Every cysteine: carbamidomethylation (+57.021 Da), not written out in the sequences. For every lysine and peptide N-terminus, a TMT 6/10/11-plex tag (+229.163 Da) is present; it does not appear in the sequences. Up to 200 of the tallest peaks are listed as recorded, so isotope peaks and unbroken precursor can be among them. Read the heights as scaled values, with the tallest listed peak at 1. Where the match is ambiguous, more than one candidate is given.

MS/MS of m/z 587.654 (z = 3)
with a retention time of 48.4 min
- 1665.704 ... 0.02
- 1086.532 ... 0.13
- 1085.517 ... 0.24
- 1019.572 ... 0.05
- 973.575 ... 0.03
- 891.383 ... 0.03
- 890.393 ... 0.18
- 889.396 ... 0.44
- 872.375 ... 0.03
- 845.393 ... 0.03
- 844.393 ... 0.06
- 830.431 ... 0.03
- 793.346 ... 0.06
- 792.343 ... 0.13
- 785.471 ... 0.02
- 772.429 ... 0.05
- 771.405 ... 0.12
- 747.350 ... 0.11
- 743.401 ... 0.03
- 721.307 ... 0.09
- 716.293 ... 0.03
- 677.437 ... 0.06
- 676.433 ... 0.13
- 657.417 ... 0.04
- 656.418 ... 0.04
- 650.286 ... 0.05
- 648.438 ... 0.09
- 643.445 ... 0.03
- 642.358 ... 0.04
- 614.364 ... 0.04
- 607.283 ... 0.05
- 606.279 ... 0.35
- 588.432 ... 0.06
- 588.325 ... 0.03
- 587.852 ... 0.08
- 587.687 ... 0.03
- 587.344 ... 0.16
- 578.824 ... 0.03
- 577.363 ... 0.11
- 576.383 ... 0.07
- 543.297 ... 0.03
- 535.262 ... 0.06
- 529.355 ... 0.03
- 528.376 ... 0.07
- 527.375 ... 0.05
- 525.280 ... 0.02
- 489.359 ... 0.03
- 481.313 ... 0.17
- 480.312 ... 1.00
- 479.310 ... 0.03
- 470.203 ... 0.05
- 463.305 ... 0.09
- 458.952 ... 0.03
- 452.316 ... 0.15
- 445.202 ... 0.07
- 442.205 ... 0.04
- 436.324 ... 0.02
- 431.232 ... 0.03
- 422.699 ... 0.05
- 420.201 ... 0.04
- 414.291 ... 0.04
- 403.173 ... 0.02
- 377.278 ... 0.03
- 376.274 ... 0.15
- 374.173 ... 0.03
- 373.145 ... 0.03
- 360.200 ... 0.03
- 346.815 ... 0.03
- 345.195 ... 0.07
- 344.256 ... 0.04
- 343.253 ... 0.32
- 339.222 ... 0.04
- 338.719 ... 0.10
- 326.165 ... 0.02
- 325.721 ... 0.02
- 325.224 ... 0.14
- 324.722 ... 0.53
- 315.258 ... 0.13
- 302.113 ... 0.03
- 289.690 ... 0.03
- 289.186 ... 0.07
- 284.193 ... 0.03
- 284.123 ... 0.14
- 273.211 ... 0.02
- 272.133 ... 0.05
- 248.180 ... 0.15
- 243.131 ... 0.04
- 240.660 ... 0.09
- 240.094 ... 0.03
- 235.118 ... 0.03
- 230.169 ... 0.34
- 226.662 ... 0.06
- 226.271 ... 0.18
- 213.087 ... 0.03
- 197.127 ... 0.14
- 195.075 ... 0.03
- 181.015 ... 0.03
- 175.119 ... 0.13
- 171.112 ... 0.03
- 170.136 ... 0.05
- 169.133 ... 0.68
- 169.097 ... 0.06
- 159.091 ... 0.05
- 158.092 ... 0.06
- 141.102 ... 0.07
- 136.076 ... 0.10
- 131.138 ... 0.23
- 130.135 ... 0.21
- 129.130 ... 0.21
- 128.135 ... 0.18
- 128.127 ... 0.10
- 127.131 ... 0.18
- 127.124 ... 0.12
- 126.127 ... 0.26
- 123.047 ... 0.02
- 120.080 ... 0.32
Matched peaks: y1 +R = 175.119 | y3 +MN = 420.201 | y4 +W = 606.279 | y5 +D = 721.307 | y6 +A = 792.343 | y7 +P = 889.396 | y7(2+) = 445.202 | y9 +PV = 1085.517 | b1 +L = 343.253 | b2 +H = 480.312 | b2(2+) = 240.660 | b3 +P = 577.363 | b3(2+) = 289.186 | b4 +V = 676.433 | b4(2+) = 338.719 | y1-NH3 = 158.092 | y2-NH3 = 272.133 | y3-NH3 = 403.173 | y7-NH3 = 872.375 | a1 = 315.258 | a2 = 452.316 | a4 = 648.438 | int PA-CO = 141.102 | int PA = 169.097 | int PV-CO = 169.133 | int PV = 197.127 | int HP = 235.118 | int PAD = 284.123 | int DW = 302.113 | int PADW = 470.203 | immonium W = 159.091 | whole tag = 230.169 | reporter ion = 126.127 | reporter ion = 127.124 | reporter ion = 127.131 | reporter ion = 128.127 | reporter ion = 128.135 | reporter ion = 129.130 | reporter ion = 130.135 | reporter ion = 131.138 | int PV-CO isotope = 170.136 | b3(2+) isotope = 289.690 | b4(2+) isotope = 339.222 | b1 isotope = 344.256 | b2 isotope = 481.313 | y4 isotope = 607.283 | b4 isotope = 677.437 | y6 isotope = 793.346 | y7 isotope = 890.393
ID: LHPVPVPADWMNR
Posterior probability: 99%
Other candidates: none
Theoretical neutral mass: 1759.9395 Da; Share of listed intensity explained: 64%; Bond coverage: 10 of 12; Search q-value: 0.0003; Protein match: Neurogenic locus notch homolog protein 2 (NOTCH2, Q04721); Residues: 2244-2256; Observed mass: 1759.940 Da; Residues the ladder does not order: P5-V6, M11-N12

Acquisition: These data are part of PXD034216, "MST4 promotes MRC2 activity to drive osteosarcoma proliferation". Organism of origin: Homo sapiens. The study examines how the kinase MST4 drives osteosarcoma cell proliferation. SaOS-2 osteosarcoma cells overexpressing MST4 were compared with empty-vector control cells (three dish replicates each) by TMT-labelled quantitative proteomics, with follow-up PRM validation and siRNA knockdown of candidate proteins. Recorded for this sample: strain: SaOS-2; material: osteosarcoma cells; tmt mix: MST4 overexpression and empty vector control, three replicates each. Proteins were proteolysed with trypsin. Measured on Orbitrap Fusion (HCD).